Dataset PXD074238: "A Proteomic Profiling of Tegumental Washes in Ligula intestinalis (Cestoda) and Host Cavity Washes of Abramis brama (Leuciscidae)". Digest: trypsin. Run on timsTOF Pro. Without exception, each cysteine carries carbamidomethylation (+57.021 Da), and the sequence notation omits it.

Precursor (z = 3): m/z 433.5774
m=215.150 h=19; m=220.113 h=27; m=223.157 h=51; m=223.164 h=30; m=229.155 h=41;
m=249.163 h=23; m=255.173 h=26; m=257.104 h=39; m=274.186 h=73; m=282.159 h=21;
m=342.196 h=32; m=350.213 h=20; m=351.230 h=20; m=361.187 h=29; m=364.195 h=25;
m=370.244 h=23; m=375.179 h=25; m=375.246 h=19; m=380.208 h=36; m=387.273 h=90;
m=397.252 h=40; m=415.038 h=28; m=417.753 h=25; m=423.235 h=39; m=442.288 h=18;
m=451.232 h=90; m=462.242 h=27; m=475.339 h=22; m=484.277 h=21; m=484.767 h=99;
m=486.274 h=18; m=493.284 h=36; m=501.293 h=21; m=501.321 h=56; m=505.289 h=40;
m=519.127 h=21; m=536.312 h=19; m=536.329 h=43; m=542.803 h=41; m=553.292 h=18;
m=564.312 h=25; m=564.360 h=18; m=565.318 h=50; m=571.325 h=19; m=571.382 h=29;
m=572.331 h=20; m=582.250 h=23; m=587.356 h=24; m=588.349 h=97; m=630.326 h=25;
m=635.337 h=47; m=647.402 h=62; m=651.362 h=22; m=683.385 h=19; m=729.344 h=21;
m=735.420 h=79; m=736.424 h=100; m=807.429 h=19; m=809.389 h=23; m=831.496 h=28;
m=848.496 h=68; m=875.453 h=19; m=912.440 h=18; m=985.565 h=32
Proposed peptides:
#1 DVVHLFSNIVR (99%)
Modified residues: none
Calculated monoisotopic mass: 1297.7143 Da
Matched intensity: 38%
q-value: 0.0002
Observed mass: 1297.710 Da
Order taken from the database: D1-V3, V10-R11
Annotation:
y8-NH3^2+	484.767
y5	588.349
y3	387.273
b4	451.232
y6	735.420
y2	274.186
y7	848.496
y4	501.321
a4	423.235
y8^2+	493.284
y8	985.565
b5	564.312
y3-NH3	370.244
y8-H2O^2+	484.277
y5-NH3	571.325
b8	912.440